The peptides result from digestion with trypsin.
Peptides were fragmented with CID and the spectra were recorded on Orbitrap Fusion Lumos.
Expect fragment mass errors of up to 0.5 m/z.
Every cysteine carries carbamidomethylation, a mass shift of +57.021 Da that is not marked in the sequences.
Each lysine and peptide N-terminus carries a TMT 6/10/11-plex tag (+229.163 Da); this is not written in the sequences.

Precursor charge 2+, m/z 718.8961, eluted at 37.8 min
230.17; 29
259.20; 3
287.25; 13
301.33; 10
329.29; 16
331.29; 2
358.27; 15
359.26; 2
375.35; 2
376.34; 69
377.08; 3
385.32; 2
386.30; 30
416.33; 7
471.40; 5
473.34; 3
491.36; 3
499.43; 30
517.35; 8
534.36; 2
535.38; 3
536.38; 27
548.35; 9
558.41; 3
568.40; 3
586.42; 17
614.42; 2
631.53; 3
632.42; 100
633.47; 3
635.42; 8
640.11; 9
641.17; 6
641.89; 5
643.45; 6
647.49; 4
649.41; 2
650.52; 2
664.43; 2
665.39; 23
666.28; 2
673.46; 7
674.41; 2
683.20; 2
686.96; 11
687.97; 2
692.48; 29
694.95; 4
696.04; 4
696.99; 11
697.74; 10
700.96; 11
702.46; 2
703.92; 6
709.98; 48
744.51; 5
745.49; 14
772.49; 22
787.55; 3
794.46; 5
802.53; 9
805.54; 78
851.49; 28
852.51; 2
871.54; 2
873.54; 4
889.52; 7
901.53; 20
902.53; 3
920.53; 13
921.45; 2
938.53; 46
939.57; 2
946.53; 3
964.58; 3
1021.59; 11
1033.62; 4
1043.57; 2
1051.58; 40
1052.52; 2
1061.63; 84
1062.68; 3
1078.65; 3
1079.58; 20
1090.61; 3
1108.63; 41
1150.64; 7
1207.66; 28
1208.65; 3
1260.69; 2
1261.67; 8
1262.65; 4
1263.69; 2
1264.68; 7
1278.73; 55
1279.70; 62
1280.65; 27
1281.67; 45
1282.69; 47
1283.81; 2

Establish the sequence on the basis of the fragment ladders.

Since the precursor at m/z 718.8961 has charge 2+, its neutral mass is 1435.778 Da.

y ions, from the C-terminus, starting at water plus a proton (19.018):
y1 376.34: +357.32 = K(+229.16)
y2 536.38: +160.04 = C(+57.02)
y3 665.39: +129.01 = E
y4 794.46: +129.07 = E
y5 851.49: +57.03 = G
y6 938.53: +87.04 = S
y7 1051.58: +113.05 = L/I
y8 1150.64: +99.06 = V
Last y ion to whole peptide (MH+): 286.14 = G with the terminal +229.16

b series, N-terminal residue first, counted from a proton (1.007):
b1 287.25: +286.24 = G with the terminal +229.16
b2 386.30: +99.05 = V
b3 499.43: +113.13 = L/I
b4 586.42: +86.99 = S
b5 643.45: +57.03 = G
b6 772.49: +129.04 = E
b7 901.53: +129.04 = E
b8 1061.63: +160.10 = C(+57.02)
The gap from the last b ion to the whole peptide (MH+, less water) is 357.14, which corresponds to K(+229.16)

This spectrum was matched to GVLSGEECK, which has a computed mass of 1435.775 Da. Caveat: nothing in these steps tells L from I.

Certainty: 0.99
Peak assignments: a1 259.20, b1 287.25, a2 or y1-H2O 358.27, y1 376.34, b2 386.30, a3 471.40, b3 499.43, y2 536.38, a4 558.41, b4-H2O 568.40, b4 586.42, b5 643.45, y3-H2O 647.49, y3 665.39, y3 13C 666.28, precursor-H2O++ 709.98, a6 744.51, b6 772.49, y4 794.46, y5 851.49, y5 13C 852.51, a7 873.54, b7 901.53, b7 13C 902.53, y6-H2O 920.53, y6 938.53, y6 13C 939.57, b8-H2O 1043.57, y7 1051.58, y7 13C 1052.52, b8 1061.63, b8 13C 1062.68, y8 1150.64